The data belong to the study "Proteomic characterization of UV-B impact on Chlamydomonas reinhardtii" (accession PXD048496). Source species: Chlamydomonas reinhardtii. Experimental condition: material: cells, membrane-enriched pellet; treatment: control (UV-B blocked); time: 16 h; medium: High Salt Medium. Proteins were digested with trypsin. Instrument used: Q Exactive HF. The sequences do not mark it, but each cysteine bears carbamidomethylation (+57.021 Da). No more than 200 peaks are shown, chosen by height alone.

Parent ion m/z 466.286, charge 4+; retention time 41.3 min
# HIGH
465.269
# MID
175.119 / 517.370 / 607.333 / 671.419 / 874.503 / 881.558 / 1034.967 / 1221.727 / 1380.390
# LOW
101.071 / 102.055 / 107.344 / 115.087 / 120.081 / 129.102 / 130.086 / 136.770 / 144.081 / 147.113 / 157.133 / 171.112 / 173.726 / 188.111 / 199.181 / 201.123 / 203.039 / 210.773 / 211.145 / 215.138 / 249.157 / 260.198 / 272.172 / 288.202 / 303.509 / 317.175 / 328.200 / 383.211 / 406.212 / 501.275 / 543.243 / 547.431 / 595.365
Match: SLAALGKPDKPLQLAALR (90%)
Mods: none; Molecular formula: C84H148N24O23; Intensity explained: 26%; Bond coverage: 6 of 17; Taxon: Chlamydomonas reinhardtii; Stretches of unproven order: S1-L2, A3-K7, P8-K10, P11-L12, Q13-A16
Peak assignments: 175.119: y1, 288.202: y2, 671.419: y6, 881.558: y8, 1221.727: y11, 201.123: b2, 101.071: Imm-Q